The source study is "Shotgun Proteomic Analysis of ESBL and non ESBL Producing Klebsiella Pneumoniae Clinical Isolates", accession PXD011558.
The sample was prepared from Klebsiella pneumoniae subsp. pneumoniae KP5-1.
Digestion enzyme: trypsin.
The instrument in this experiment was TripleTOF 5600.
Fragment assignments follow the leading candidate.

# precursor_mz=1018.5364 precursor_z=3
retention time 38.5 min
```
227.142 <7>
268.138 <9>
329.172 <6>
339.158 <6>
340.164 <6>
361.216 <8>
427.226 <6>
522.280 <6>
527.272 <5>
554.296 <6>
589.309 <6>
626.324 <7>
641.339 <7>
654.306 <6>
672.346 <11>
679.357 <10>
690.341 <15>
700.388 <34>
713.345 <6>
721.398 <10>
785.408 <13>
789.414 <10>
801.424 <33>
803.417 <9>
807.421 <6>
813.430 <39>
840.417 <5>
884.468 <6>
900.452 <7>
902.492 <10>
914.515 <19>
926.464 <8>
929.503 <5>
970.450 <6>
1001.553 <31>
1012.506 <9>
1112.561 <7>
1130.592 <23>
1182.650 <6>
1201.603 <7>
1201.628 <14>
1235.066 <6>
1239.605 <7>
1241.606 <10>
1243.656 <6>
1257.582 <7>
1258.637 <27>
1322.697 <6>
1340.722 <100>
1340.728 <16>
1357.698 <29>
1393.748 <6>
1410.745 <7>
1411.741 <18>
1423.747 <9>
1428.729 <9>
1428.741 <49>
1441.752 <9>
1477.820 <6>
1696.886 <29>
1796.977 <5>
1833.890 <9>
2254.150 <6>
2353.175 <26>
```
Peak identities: y3 +VDK = 361.216 | y6 +PEI = 700.388 | y7 +T = 801.424 | y8 +I = 914.515 | y9 +S = 1001.553 | y11 +IE = 1243.656 | y12 +P = 1340.728 | y13 +T = 1441.752 | y13^2 = 721.398 | y15^2 +PS = 813.430 | y16 +A = 1696.886 | y23^2 = 1182.650 | b4 = 329.172 | b7 +FDV = 690.341 | b8 +I = 803.417 | b9 +V = 902.492 | b11 +NN = 1130.592 | b12 +A = 1201.628 | b13 +G = 1258.637 | b14 +V = 1357.698 | b15 +A = 1428.741 | y12-H2O = 1322.697 | y13-H2O = 1423.747 | y16-NH3^2 = 840.417 | b7-H2O = 672.346 | b8-H2O = 785.408 | b9-H2O = 884.468 | b11-H2O = 1112.561 | b13-NH3 = 1241.606 | b14-NH3 = 1340.722 | b15-H2O = 1410.745 | b15-NH3 = 1411.741 | prec-H2O^3 = 1012.506 | int PIESIT = 641.339
Possible identities:
1) TLGGFDVIVNNAGVAPSTPIESITPEIVDK - 0.99
Mods: none; Monoisotopic mass: 3052.5968 Da; Error: -3.1 ppm; Intensity explained: 74%; Order not fixed by the main ion series: T1-G4, F5-V7, P16-S17, I20-E21, P25-I27, V28-K30